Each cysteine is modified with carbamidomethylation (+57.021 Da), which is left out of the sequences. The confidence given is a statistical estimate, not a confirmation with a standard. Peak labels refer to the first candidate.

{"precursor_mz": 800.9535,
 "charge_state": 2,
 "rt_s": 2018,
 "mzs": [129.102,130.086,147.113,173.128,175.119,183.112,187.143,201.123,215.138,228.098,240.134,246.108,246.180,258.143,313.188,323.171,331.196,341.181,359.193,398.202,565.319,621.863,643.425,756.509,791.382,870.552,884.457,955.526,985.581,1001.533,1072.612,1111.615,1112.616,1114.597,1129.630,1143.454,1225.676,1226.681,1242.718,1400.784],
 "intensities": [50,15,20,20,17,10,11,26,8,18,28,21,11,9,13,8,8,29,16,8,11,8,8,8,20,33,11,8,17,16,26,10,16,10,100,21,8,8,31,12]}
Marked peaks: 1129.630 [y10]; 129.102 [y1-H2O]; 870.552 [y7]; 1242.718 [y11]; 341.181 [b4-H2O]; 240.134 [b3-H2O]; 1072.612 [y9]; 201.123 [b2]; 246.108 [internal-SGT]; 147.113 [y1]; 173.128 [a2]; 228.098 [internal-SGT-H2O]; 985.581 [y8]; 1112.616 [y10-NH3]; 359.193 [b4]; 130.086 [y1-NH3]; 1400.784 [y13]; 187.143 [internal-TL-CO]; 246.180 [y2]; 565.319 [y10++]; 183.112 [b2-H2O]; 1111.615 [y10-H2O]; 258.143 [b3]; 643.425 [y5]; 215.138 [internal-TL]; 331.196 [a4]; 621.863 [y11++]; 756.509 [y6]
Assignment: LSGTLGSDNLRLQVK, firm
Error: -1.2 ppm | Share of listed intensity explained: 79% | Observed mass: 1599.892 Da | Order taken from the database: L1-S2, R11-Q13

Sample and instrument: The sample: run type: standard. Fragmentation | HCD. Material: synthetic peptides.